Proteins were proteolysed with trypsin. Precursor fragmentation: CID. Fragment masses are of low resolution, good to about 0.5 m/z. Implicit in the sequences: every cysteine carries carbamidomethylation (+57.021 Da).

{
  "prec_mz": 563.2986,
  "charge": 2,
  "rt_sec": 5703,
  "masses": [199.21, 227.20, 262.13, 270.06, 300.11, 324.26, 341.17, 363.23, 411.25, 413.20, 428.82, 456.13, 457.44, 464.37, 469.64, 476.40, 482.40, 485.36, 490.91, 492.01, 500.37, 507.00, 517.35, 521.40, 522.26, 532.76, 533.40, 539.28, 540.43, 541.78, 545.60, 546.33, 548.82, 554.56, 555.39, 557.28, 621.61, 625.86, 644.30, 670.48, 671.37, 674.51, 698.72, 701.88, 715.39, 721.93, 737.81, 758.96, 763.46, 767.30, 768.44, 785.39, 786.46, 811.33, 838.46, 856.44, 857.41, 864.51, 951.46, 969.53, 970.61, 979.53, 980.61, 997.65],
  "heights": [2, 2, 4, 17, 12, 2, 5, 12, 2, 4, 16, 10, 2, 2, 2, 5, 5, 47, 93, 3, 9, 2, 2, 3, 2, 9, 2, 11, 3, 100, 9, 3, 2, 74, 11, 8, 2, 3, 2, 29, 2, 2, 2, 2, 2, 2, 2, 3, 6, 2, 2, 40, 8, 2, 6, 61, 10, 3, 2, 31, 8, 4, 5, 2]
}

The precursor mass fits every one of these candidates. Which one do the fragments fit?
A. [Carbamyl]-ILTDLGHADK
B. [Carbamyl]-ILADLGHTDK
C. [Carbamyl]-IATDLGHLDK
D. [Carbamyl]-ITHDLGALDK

B, sequence [Carbamyl]-ILADLGHTDK.

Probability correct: 0.85
Assignments: y2 (262.13); b2 or y5-H2O++ (270.06); b3 (341.17); y3 (363.23); y8++ (428.82); b4 (456.13); y9++ (485.36); y4 (500.37); y5-H2O (539.28); y5-H2O isotope (540.43); p-H2O++ (554.56); y5 (557.28); y6 (670.48); y6 isotope (671.37); b7 (763.46); y7-H2O (767.30); y7 (785.39); y7 isotope (786.46); y8-H2O (838.46); y8 (856.44); y8 isotope (857.41); b8 (864.51); y9 (969.53); y9 isotope (970.61); b9 (979.53)